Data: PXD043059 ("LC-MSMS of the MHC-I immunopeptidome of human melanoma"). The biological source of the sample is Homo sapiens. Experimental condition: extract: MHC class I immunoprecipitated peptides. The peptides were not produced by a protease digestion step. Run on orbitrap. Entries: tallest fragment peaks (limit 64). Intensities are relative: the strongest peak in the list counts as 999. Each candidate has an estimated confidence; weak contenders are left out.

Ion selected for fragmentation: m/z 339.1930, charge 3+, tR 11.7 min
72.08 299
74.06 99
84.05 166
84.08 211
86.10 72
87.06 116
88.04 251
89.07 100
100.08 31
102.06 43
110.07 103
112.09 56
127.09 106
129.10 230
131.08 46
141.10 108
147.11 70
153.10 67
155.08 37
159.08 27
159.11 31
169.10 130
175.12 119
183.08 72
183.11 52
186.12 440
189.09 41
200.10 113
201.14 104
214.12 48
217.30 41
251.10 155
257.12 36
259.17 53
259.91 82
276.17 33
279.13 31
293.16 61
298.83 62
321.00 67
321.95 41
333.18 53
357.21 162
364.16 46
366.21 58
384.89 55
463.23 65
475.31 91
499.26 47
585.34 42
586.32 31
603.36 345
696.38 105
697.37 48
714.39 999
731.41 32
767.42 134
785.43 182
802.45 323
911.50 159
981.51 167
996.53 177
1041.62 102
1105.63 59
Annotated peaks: 147.11: y1+ +K, 74.06: y1++, 475.31: y4+ +TRA, 603.36: y5+ +Q, 731.41: y6+ +Q, 366.21: y6++, 802.45: y7+ +A, 214.12: b2+ +NV, 129.10: y1-H2O+, 585.34: y5-H2O+, 586.32: y5-NH3+, 714.39: y6-NH3+, 357.21: y6-H2O++, 785.43: y7-NH3+, 87.06: a1+, 186.12: a2+, 200.10: int AQ, 257.12: int QQ, 72.08: Imm-V, 84.05: Imm-Q-NH3, 84.08: Imm-K-NH3, 112.09: Imm-R-NH3
Shortlist:
- NVAQQTRAK (0.98)
Elemental formula: C41H74N16O14 | Precursor error: +0.1 ppm | Share of listed intensity explained: 55% | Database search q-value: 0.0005 | Protein match: Myotubularin-related protein 9 (MTMR9, Q96QG7) | Residues: 240-248 | Species: Homo sapiens | Neutral mass: 1014.557 Da